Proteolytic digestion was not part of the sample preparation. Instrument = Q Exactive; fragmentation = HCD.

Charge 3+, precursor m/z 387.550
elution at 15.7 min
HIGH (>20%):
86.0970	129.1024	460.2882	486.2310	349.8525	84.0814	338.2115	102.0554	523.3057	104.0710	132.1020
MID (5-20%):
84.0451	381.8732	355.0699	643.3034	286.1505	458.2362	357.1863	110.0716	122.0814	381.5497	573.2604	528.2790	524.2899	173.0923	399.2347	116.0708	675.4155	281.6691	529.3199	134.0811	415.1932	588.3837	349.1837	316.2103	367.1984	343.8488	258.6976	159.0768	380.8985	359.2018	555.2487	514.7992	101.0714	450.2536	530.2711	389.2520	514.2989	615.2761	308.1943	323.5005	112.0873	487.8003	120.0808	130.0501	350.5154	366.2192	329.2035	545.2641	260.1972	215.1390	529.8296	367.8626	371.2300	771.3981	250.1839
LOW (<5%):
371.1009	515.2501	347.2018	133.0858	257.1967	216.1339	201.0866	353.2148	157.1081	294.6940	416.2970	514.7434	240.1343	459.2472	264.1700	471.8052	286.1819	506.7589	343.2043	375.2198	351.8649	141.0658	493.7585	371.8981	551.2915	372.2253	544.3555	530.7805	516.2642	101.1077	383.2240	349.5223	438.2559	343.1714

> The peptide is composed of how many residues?
A total of 10 residues.

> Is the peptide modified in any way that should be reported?
Negative.

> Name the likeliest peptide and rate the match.
  REAESKARTL (confidence 99%)

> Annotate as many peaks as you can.
  132.10 y1
  389.25 y3
  460.29 y4
  588.38 y5
  294.69 y5²⁺
  675.42 y6
  338.21 y6²⁺
  438.26 y8²⁺
  286.15 b2
  357.19 b3
  486.23 b4
  573.26 b5
  215.14 y2-H2O
  372.23 y3-NH3
  286.18 y5-NH3²⁺
  329.20 y6-H2O²⁺
  555.25 b5-H2O
  506.76 b9-NH3²⁺
  458.24 a4
  545.26 a5
  381.55 p-H2O³⁺
  381.87 p-NH3³⁺
  84.05 imm E-H2O
  84.08 imm K-NH3
  86.10 imm L/I
  101.11 imm K
  102.06 imm E
  112.09 imm R-NH3
Looks chimeric with: REEAEQKRL (3+), giving b3 415.19, y3 416.30, y4 544.36, b5 615.28